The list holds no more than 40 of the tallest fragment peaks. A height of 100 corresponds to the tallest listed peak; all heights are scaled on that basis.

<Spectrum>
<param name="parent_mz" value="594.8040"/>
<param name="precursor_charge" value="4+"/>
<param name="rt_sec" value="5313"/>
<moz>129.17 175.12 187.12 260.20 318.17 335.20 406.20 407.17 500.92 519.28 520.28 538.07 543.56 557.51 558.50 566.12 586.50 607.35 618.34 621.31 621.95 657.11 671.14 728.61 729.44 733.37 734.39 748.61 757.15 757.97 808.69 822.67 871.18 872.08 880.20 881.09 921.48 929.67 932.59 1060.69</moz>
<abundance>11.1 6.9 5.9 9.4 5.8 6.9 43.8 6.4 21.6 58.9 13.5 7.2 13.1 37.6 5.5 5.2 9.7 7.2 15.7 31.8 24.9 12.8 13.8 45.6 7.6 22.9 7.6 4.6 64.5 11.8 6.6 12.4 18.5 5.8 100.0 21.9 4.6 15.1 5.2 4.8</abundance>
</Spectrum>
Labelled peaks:
| m/z | ion |
|---|---|
| 175.12 | y1 |
| 335.20 | y2 |
| 406.20 | y3 |
| 519.28 | y4 |
| 260.20 | y4^2 |
| 618.34 | y5 |
| 921.48 | y8 |
| 500.92 | b9^2 |
| 557.51 | b10^2 |
| 621.31 | b11^2 |
| 671.14 | b12^2 |
| 728.61 | b13^2 |
| 757.15 | b14^2 |
| 880.20 | b16^2 |
| 929.67 | b17^2 |
| 318.17 | y2-NH3 |
| 871.18 | b16-H2O^2 |
| 129.17 | a1 |
| 733.37 | y6 or b6 |
| 822.67 | b15^2 or y15^2 |
| 407.17 | y3 M+1 |
| 520.28 | y4 M+1 |
Possible identities:
1. RGESFRIPGIQVDGMDVLAC[Carbamidomethyl]R	very strong, 99%
Modifications: carbamidomethylation on C20; Chemical formula: C100H166N32O31S2; Mass error: +1.3 ppm; Share of listed intensity explained: 77%; Bond coverage: 11 of 20

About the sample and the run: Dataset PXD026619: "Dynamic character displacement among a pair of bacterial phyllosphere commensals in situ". The study's record names Rhizobium sp. Leaf68 and Sphingomonas sp. Leaf257. Enzyme: trypsin. Precursors were fragmented using HCD; instrument: Orbitrap Fusion. Fragment masses are of low resolution, good to about 0.5 m/z.